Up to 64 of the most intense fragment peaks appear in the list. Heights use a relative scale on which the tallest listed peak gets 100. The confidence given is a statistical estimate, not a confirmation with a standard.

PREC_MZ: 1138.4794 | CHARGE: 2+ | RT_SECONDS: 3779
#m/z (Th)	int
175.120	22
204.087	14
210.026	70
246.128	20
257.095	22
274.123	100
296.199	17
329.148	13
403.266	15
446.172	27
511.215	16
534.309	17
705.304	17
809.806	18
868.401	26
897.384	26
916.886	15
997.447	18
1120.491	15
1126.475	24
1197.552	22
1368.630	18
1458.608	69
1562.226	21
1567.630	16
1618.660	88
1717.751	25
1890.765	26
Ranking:
1. LC(+57.02)LGDVC(+57.02)TC(+57.02)AEESC(+57.02)SMQKK | 99%
Modified residues: carbamidomethylation on C2, carbamidomethylation on C7, carbamidomethylation on C9 and carbamidomethylation on C14
Calculated mass: 2274.9411 Da
Order taken from the database: L1-C2, L3-G4, D5-V6, T8-A10, S13-S15, Q17-K19
Assignments: 246.128 = a(2) | 274.123 = b(2) | 403.266 = y(3) | 446.172 = internal-C(+57.02)LGD | 534.309 = y(4) | 809.806 = y(13)^2 | 868.401 = y(7) | 916.886 = y(15)^2 | 997.447 = y(8) | 1126.475 = y(9) | 1458.608 = y(12) | 1618.660 = y(13)

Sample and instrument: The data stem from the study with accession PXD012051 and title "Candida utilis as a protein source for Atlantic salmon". In terms of species, the sample is from Salmo salar. The protease here was trypsin. The peptides were measured on Q Exactive.